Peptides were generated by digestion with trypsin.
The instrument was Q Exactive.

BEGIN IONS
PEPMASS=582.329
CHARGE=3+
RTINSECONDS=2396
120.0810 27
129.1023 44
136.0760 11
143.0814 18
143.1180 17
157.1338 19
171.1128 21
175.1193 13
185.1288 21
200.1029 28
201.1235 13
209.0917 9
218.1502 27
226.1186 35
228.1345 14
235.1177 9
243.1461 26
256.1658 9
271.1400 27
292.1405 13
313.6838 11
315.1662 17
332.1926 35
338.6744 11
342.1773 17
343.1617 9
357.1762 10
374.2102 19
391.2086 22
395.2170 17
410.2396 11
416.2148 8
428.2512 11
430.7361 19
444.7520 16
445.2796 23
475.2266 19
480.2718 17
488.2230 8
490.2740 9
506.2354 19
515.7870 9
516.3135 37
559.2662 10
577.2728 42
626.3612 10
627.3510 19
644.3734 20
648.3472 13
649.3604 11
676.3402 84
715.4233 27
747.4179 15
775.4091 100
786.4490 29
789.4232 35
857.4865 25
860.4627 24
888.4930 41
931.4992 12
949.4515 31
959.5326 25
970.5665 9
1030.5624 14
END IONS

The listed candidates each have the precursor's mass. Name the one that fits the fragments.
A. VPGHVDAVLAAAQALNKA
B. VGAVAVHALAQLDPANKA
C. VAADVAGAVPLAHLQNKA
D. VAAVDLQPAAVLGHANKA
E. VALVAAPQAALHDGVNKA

Result: A, VPGHVDAVLAAAQALNKA.

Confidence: confident, 99%
Ions assigned: AA internal 143.08, AV-CO internal 143.12, LA-CO internal 157.13, AV internal 171.11, LA internal 185.13, AQ internal 200.10, y2-NH3 201.12, y2 218.15, LN internal 228.13, NK internal 243.15, LAA internal 256.17, AAQ internal 271.14, PGH internal 292.14, y3-NH3 315.17, y3 332.19, b7++ 338.67, AAAQ internal 342.18, b4 391.21, y4-NH3 428.25, b9++ 444.75, y4 445.28, b10++ 480.27, b5 490.27, PGHVD internal 506.24, b11++ 515.79, y5 516.31, PGHVDA internal 577.27, y6-NH3 627.35, y6 644.37, a7 648.35, b7 676.34, a8 747.42, b8 775.41, y8 786.45, y9 857.49, b9 888.49, b10 959.53, y10 970.57, b11 1030.56